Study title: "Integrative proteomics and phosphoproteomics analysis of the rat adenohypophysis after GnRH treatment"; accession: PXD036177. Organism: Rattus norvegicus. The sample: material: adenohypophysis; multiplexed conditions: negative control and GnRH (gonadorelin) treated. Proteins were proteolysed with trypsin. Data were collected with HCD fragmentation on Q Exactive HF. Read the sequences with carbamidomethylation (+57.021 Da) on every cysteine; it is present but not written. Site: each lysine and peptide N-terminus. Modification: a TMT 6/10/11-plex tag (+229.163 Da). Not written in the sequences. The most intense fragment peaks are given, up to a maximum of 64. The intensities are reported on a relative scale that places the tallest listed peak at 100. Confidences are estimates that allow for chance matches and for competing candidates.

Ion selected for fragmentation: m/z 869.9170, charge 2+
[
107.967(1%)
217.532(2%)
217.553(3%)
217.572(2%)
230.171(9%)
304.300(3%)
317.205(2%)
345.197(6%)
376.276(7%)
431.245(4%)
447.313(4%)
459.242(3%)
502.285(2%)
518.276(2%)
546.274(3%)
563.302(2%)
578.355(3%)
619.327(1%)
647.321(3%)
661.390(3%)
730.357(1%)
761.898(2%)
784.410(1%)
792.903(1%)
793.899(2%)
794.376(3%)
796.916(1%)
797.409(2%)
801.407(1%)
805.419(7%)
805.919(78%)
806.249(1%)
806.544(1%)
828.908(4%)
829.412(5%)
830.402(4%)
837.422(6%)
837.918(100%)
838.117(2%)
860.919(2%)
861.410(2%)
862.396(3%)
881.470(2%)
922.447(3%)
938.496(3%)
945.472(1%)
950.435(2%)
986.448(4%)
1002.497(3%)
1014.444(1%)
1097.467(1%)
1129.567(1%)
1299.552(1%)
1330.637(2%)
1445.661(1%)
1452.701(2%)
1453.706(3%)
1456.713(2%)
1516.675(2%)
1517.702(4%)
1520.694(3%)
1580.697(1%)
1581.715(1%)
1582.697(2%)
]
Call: DNSTM[+15.9949]GYM[+15.9949]MAK, probability 85%; or none of these, probability 15%
Mods: oxidation on M5 and oxidation on M8
Precursor error: +3.0 ppm
Share of listed intensity explained: 49%
Bond coverage: 9 of 10
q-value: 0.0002
Measured neutral mass: 1737.819 Da
Marked peaks: {"376.276": "y1 +K", "447.313": "y2 +A", "578.355": "y3 +M", "945.472": "y6 +GYM[+15.9949]", "345.197": "b1 +D", "459.242": "b2 +N", "546.274": "b3 +S", "647.321": "b4 +T", "1014.444": "b7 +M[+15.9949]GY", "661.390": "y4-CH4SO", "1129.567": "y8-CH4SO", "1330.637": "y10-CH4SO", "730.357": "b5-CH4SO", "1299.552": "b10-CH4SO", "317.205": "a1", "431.245": "a2", "518.276": "a3", "619.327": "a4", "986.448": "a7", "837.918": "precursor-CH4SO(2+)", "860.919": "precursor-H2O(2+)", "861.410": "precursor-NH3(2+)", "230.171": "intact tag"}